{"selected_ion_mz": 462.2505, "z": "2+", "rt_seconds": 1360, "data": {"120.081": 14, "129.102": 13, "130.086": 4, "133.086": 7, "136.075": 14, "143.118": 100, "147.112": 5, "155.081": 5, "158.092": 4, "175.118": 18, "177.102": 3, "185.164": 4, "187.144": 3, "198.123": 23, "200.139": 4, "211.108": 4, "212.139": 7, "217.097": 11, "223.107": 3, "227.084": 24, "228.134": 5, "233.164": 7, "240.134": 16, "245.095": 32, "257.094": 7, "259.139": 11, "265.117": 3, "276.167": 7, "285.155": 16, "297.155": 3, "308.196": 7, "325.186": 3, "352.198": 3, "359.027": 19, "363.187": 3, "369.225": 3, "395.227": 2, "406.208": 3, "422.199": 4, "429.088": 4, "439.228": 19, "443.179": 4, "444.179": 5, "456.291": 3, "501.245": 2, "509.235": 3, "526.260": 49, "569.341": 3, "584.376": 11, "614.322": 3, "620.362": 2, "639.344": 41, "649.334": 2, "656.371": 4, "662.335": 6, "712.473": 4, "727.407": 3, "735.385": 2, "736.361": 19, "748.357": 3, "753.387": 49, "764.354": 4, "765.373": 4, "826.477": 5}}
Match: [Carbamidomethyl]-LNISYTR, probability 90%
Mods: carbamidomethylation on the N-terminus
Elemental formula: C40H66N12O13
Monoisotopic mass: 922.4872 Da
Bonds covered: 6 of 6
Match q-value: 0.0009
From protein: Methylcrotonoyl-CoA carboxylase subunit alpha, mitochondrial (MCCC1, Q96RQ3)
Residues: 545-551
Residues whose order the peaks leave open: none
Fragment annotation: immonium Y at 136.075, a1+ at 143.118, y1-NH3+ at 158.092, y1+ at 175.118, int NI-CO at 200.139, int NI at 228.134, y2-NH3+ at 259.139, int YT at 265.117, y2+ at 276.167, b2+ at 285.155, y3-NH3+ at 422.199, y3+ at 439.228, y4-NH3+ at 509.235, y4+ at 526.260, y5+ at 639.344, y6-NH3+ at 736.361, y6+ at 753.387

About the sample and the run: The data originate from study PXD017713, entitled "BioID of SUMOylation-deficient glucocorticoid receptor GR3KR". Sample from Homo sapiens. Proteins were cut into peptides with trypsin. The fragmentation method was HCD, and the measurements were made on LTQ Orbitrap Elite.